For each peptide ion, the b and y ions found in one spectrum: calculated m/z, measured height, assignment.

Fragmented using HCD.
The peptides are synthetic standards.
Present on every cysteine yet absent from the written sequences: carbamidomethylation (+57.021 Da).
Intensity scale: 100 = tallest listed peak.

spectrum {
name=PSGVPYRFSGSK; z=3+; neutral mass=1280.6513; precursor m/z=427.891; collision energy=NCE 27
mass | Int. | annotation
--- | --- | ---
147.113 | 7 | y1
185.092 | 9 | b2
234.145 | 3 | y2
242.114 | 7 | b3
291.166 | 2 | y3
341.182 | 8 | b4
378.198 | 1 | y4
471.246 | 90 | y8^2+
520.780 | 5 | y9^2+
525.267 | 3 | y5
549.291 | 27 | y10^2+
568.280 | 1 | b11^2+
592.807 | 100 | y11^2+
844.431 | 2 | y7
941.484 | 22 | y8
}

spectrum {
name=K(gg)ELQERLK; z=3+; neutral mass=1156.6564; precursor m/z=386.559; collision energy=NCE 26
mass | Int. | annotation
--- | --- | ---
147.113 | 22 | y1
208.653 | 10 | y3^2+
260.197 | 3 | y2
273.174 | 2 | y4^2+
337.203 | 20 | y5^2+
372.188 | 18 | b2
393.745 | 97 | y6^2+
416.298 | 18 | y3
458.267 | 100 | y7^2+
485.272 | 8 | b3
506.283 | 4 | b7^2+
545.341 | 68 | y4
673.399 | 65 | y5
786.483 | 56 | y6
915.526 | 40 | y7
}

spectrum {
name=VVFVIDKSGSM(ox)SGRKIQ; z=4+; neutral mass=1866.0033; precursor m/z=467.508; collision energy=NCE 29
mass | Int. | annotation
--- | --- | ---
147.076 | 43 | y1
199.144 | 33 | b2
260.160 | 4 | y2
301.193 | 2 | y5^2+
346.213 | 8 | b3
398.880 | 3 | y11^3+
418.226 | 2 | y7^2+
437.222 | 6 | y12^3+
461.742 | 2 | y8^2+
474.917 | 35 | y13^3+
490.253 | 6 | y9^2+
507.940 | 31 | y14^3+
533.769 | 21 | y10^2+
556.963 | 100 | y15^3+
589.986 | 24 | y16^3+
597.817 | 30 | y11^2+
655.330 | 48 | y12^2+
688.410 | 6 | y6
711.872 | 99 | y13^2+
761.406 | 29 | y14^2+
834.941 | 5 | y15^2+
835.445 | 6 | y7
979.499 | 3 | y9
1066.531 | 3 | y10
}

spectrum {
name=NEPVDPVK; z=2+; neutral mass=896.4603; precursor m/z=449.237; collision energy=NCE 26
mass | Int. | annotation
--- | --- | ---
147.113 | 5 | y1
244.093 | 22 | b2
327.695 | 34 | y6^2+
343.234 | 29 | y3
458.261 | 10 | y4
557.329 | 9 | y5
654.382 | 100 | y6
}

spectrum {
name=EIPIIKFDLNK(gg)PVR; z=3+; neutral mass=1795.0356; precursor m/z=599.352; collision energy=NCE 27
mass | Int. | annotation
--- | --- | ---
175.119 | 2 | y1
243.134 | 7 | b2
307.193 | 1 | y4^2+
364.214 | 2 | y5^2+
371.240 | 14 | y3
420.756 | 4 | y6^2+
592.340 | 6 | b10^2+
613.378 | 4 | y4
615.851 | 9 | y9^2+
672.393 | 27 | y10^2+
727.421 | 4 | y5
728.935 | 9 | y11^2+
777.462 | 100 | y12^2+
840.505 | 2 | y6
955.532 | 2 | y7
956.545 | 1 | b8
1102.600 | 5 | y8
1230.695 | 2 | y9
}

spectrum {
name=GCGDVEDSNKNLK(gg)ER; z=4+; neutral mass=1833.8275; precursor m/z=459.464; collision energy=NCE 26
mass | Int. | annotation
--- | --- | ---
175.119 | 4 | y1
218.059 | 21 | b2
275.081 | 2 | b3
304.162 | 16 | y2
330.195 | 3 | y4^2+
368.204 | 3 | y8^3+
390.108 | 15 | b4
406.546 | 4 | y9^3+
451.264 | 7 | y6^2+
482.583 | 9 | y11^3+
489.176 | 29 | b5
508.286 | 15 | y7^2+
520.925 | 5 | y12^3+
539.932 | 9 | y13^3+
546.299 | 14 | y3
551.802 | 36 | y8^2+
588.733 | 1 | b11^2+
593.276 | 1 | y14^3+
609.315 | 100 | y9^2+
618.219 | 4 | b6
659.383 | 4 | y4
673.837 | 48 | y10^2+
723.371 | 13 | y11^2+
733.246 | 2 | b7
773.426 | 7 | y5
780.884 | 2 | y12^2+
}

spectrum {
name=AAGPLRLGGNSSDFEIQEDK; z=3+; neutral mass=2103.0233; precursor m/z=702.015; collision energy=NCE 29
mass | Int. | annotation
--- | --- | ---
143.081 | 32 | b2
147.113 | 9 | y1
200.103 | 11 | b3
262.140 | 19 | y2
391.182 | 15 | y3
454.259 | 5 | b10^2+
454.722 | 9 | y7^2+
497.775 | 10 | b11^2+
512.235 | 2 | y8^2+
519.241 | 34 | y4
566.341 | 9 | b6
598.805 | 11 | b13^2+
632.325 | 49 | y5
672.339 | 4 | b14^2+
679.425 | 4 | b7
736.446 | 7 | b8
736.860 | 5 | b15^2+
761.368 | 43 | y6
793.468 | 7 | b9
847.903 | 4 | y15^2+
904.445 | 8 | y16^2+
907.511 | 14 | b10
908.436 | 45 | y7
952.971 | 27 | y17^2+
981.482 | 100 | y18^2+
994.543 | 7 | b11
1017.000 | 14 | y19^2+
1023.463 | 43 | y8
1081.575 | 3 | b12
1110.495 | 25 | y9
1196.602 | 12 | b13
1343.670 | 2 | b14
1472.713 | 2 | b15
}